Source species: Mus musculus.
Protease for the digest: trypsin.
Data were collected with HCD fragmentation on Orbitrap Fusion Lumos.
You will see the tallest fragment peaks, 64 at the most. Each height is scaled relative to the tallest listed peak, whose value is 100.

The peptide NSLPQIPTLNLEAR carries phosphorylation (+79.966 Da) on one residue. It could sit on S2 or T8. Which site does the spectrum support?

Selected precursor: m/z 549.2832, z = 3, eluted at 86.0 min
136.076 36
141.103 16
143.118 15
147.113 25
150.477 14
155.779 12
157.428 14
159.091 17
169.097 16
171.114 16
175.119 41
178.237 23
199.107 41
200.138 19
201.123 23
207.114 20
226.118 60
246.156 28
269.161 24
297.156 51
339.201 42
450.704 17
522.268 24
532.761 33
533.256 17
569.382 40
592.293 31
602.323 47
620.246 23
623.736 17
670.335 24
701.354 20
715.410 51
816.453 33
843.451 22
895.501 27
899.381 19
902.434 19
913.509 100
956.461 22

Supporting ion data: b5 at 620.246, y7 at 816.453 and y8 at 913.509. Fit: S2, not T8. The site of modification is S2; the peptide is NS[+79.9663]LPQIPTLNLEAR.

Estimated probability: 99%
Annotation: 175.119 (y1), 246.156 (y2), 297.156 (b3-98), 339.201 (internal LPQ), 522.268 (b5-98), 602.323 (y5), 620.246 (b5), 715.410 (y6), 816.453 (y7), 895.501 (y8-18), 913.509 (y8)